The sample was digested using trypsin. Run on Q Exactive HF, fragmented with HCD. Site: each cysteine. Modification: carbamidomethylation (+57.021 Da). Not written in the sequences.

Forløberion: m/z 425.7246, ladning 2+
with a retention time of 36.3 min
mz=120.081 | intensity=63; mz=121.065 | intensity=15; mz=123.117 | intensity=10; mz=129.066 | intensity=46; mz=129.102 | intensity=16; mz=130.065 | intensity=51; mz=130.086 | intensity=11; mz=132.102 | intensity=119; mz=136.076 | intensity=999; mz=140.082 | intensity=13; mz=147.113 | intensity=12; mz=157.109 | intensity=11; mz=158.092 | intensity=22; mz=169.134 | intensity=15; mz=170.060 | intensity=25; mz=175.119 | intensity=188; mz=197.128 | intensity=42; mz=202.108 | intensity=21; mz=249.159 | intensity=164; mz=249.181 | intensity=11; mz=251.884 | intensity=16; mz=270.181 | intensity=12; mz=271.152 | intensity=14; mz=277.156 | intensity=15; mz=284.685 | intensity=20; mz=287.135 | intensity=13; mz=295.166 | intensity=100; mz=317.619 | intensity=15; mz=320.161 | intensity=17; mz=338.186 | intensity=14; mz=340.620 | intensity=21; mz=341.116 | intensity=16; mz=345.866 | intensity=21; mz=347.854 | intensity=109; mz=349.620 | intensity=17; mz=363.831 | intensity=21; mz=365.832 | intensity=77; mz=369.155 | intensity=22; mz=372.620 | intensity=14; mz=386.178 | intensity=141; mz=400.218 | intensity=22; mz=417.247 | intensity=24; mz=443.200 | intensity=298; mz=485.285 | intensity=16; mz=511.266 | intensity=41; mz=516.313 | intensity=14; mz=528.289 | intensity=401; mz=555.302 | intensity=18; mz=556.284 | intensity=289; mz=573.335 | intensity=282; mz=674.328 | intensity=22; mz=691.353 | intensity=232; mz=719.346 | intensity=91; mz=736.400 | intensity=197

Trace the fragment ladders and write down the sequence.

With m/z 425.7246 and charge 2+, the precursor has a neutral mass of 849.435 Da.

b series, reading in from the N-terminus, initial value a proton (1.007):
b2 271.152: +270.145 = a gap that may be N + R (this step gives no order)
b3 386.178: +115.026 = D
b4 443.200: +57.022 = G
b5 556.284: +113.084 = L/I
b6 719.346: +163.062 = Y
What remains between the final b ion and the whole peptide (MH+, less water)? 113.09 = L/I

That gives [270.145]DGLYL; these steps do not settle the rest. L = Leu or Ile.

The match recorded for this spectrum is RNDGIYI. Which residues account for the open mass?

RN accounts for the 270.145 gap (calc. 270.144).
The whole peptide comes to 849.434 Da, against 849.435 measured.

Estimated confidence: very likely
Ion assignments:
| m/z | ion |
|---|---|
| 132.102 | y1 |
| 136.076 | imm Y |
| 271.152 | b2 |
| 277.156 | y2-H2O |
| 295.166 | y2 |
| 369.155 | b3-NH3 |
| 386.178 | b3 |
| 443.200 | b4 |
| 528.289 | a5 |
| 556.284 | b5 |
| 691.353 | a6 |
| 719.346 | b6 |